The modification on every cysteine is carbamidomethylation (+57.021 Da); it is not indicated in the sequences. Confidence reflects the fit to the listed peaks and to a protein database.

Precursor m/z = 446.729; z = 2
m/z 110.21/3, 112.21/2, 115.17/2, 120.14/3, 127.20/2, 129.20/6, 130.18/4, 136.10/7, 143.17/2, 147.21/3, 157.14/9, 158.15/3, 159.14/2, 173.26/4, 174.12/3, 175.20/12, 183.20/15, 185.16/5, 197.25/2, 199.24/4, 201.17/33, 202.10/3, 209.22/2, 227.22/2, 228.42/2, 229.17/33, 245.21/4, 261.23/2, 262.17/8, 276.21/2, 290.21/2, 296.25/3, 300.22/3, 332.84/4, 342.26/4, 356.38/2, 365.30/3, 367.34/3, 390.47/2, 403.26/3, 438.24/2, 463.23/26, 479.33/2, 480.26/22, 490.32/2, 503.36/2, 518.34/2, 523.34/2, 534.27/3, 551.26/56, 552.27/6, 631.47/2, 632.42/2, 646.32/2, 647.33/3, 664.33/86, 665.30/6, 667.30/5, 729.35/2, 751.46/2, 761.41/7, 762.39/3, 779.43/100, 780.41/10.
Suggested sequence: IDLAW[Dioxidation]SR
P(correct): 60%
Could also be: LDLAW[Dioxidation]SR (confidence 25%)
I/L variants: identical fragment masses.
Observed mass: 891.443 Da
Peak labels for the leading candidate:
- y1-H2O, 157.14
- y1, 175.20
- a2, 201.17
- b2, 229.17
- y2-NH3, 245.21
- y2, 262.17
- y4++, 276.21
- b3, 342.26
- y3-NH3, 463.23
- y3, 480.26
- y4-NH3, 534.27
- y4, 551.26
- y4 iso1, 552.27
- y5-NH3, 647.33
- y5, 664.33
- y5 iso1, 665.30
- y6-H2O, 761.41
- y6, 779.43
- y6 iso1, 780.41

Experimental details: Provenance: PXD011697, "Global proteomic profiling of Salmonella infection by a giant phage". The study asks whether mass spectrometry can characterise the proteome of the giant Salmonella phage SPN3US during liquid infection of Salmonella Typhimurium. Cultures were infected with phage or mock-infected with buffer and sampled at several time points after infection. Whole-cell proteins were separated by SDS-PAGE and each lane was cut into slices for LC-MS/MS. Cleavage enzyme: trypsin. Mass spectrometer used: Orbitrap Fusion Lumos. Fragment masses are of low resolution, good to about 0.5 m/z.